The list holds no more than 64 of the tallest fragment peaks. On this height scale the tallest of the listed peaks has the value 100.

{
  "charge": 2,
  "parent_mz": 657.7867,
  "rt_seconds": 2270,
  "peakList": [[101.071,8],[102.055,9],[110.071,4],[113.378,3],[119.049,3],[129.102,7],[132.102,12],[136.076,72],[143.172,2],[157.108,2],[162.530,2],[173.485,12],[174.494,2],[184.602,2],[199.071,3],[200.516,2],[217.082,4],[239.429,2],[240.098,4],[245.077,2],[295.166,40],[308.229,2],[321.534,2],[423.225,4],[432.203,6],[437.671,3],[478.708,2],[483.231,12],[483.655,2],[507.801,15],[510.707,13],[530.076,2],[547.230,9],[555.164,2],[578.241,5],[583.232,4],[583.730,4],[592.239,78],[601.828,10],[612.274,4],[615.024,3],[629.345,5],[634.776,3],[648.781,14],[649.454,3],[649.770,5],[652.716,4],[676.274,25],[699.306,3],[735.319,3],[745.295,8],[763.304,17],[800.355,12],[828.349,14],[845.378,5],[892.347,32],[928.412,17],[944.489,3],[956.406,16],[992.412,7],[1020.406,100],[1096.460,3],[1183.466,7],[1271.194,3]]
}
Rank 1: RQM[Oxidation]DESEQYL
Confidence: firm
Elemental formula: C53H83N15O22S
Monoisotopic mass: 1313.5558 Da
Bond coverage: 7 of 9
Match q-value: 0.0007
Measured neutral mass: 1313.559 Da
Stretches of unproven order: R1-M3
Interpreted peaks:
- 132.102: y1+
- 295.166: y2+
- 423.225: y3+
- 432.203: b3+
- 547.230: b4+
- 676.274: b5+
- 763.304: b6+
- 892.347: b7+
- 1020.406: b8+
- 510.707: b8++
- 1183.466: b9+
- 592.239: b9++
- 483.231: b4-CH4SO+
- 612.274: b5-CH4SO+
- 699.306: b6-CH4SO+
- 745.295: b6-H2O+
- 828.349: b7-CH4SO+
- 437.671: b7-H2O++
- 956.406: b8-CH4SO+
- 583.232: b9-H2O++
- 583.730: b9-NH3++
- 992.412: a8+
- 648.781: prec-H2O++
- 199.071: internal ES-H2O
- 217.082: internal ES
- 245.077: internal DE
- 101.071: Imm-Q
- 102.055: Imm-E
- 136.076: Imm-Y

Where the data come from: Species: Homo sapiens. Sample details: run type: fraction series; strain: SK-N-MC expressing HLA-A*02:01; material: cells; health: Ewing sarcoma; treatment: interferon gamma; dose: 100 IU/mL; time: 24 h; extract: HLA class I peptides (bb7.2 immunoprecipitation); fraction: 5. The experiment did not involve protease digestion of the sample. Mass spectrometer: Orbitrap Fusion. Fragmentation method: HCD.